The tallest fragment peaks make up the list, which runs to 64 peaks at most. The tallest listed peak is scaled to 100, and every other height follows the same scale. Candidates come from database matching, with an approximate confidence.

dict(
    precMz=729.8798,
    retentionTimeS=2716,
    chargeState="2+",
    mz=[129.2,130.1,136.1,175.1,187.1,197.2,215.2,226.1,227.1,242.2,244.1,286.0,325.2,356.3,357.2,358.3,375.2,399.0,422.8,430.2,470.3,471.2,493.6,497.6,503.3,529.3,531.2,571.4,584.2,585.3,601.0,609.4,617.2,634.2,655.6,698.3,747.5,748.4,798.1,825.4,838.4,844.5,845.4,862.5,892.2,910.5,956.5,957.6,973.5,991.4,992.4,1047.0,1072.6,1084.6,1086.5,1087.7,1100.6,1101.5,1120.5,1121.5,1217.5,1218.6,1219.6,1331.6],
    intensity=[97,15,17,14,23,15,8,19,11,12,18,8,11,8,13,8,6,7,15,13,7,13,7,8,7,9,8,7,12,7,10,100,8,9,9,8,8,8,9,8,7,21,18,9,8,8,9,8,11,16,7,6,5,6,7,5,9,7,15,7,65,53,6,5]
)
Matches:
1. KLPEEDLMQLDK: 70%
2. KIPEEDLMQLDK: 25%
Mass alone cannot separate the I and L versions.
Measured neutral mass: 1457.745 Da
Peaks accounted for (top candidate):
y1-H2O+	129.2
b2+	242.2
y2-H2O+	244.1
y3+	375.2
y7-H2O++	422.8
y4+	503.3
y10++	609.4
y5-NH3+	617.2
y5+	634.2
y6+	747.5
b7+	825.4
y7-H2O+	844.5
y7+	862.5
b8+	956.5
y8-H2O+	973.5
y8+	991.4
y8+ 13C	992.4
b9+	1084.6
y9+	1120.5
y9+ 13C	1121.5
y10+	1217.5
y10+ 13C	1218.6

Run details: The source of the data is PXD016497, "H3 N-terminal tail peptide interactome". The sample under study is from Xenopus laevis. The sample: material: egg extract; extract: biotinylated H3.3 N-terminal tail peptide pull-down, streptavidin beads. Digested with trypsin. Data were collected with HCD fragmentation on Orbitrap Fusion. Fragment m/z values are accurate only to about 0.5.